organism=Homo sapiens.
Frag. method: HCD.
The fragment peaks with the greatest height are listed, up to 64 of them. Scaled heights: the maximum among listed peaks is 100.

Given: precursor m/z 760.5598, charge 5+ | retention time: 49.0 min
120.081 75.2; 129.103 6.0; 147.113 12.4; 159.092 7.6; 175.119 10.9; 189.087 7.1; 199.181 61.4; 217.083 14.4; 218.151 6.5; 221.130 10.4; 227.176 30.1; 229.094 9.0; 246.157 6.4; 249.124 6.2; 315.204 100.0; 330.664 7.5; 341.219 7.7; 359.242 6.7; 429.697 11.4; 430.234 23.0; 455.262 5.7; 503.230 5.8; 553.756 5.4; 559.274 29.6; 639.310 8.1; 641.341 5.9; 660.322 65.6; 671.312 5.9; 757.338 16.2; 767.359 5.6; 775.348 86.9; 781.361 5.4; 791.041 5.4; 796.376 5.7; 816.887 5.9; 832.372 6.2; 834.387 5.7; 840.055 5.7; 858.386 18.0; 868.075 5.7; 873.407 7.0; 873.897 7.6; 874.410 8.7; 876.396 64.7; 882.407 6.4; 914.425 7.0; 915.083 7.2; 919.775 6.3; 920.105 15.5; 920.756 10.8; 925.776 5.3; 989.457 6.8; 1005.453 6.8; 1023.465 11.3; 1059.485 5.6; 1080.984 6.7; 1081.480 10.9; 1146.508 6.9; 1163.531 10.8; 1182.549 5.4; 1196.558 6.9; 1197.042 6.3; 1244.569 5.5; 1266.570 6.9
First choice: Q[+0.9840]MSATAKGRVRLLNNWDVC[+57.0215]ADMVGTFTDTEDPAK
Chance of being right: 0.30
Also possible: QMSATAKGRVRLLN[+0.9840]NWDVC[+57.0215]ADMVGTFTDTEDPAK 0.25; QMSATAKGRVRLLNN[+0.9840]WDVC[+57.0215]ADMVGTFTDTEDPAK 0.25; QMSATAKGRVRLLNNWDVC[+57.0215]ADMVGTFTDTEDPAK as its M+1 isotope 0.05
Protein: Retinol-binding protein 4 (RBP4, P02753) | Residues: 70-103
Marked peaks (top candidate): y3+ at 315.204, y7+ at 775.348, imm(F) at 120.081, y6+ at 660.322, y8+ at 876.396, int LL-CO at 199.181, int LL at 227.176, y5+ at 559.274, y4+ at 430.234, y8-H2O+ at 858.386, y7-H2O+ at 757.338, int TD at 217.083, y1+ at 147.113, y8-H2O++ at 429.697, y9+ at 1023.465, y11-H2O+ at 1163.531, int TF-CO at 221.130, int NN at 229.094, int LLN at 341.219, imm(W) at 159.092, y6++ at 330.664, int TD-CO at 189.087, y9-H2O+ at 1005.453, y2+ at 218.151, int TF at 249.124, y1-H2O+ at 129.103, y9-H2O++ at 503.230, int LLNN at 455.262, y10-H2O++ at 553.756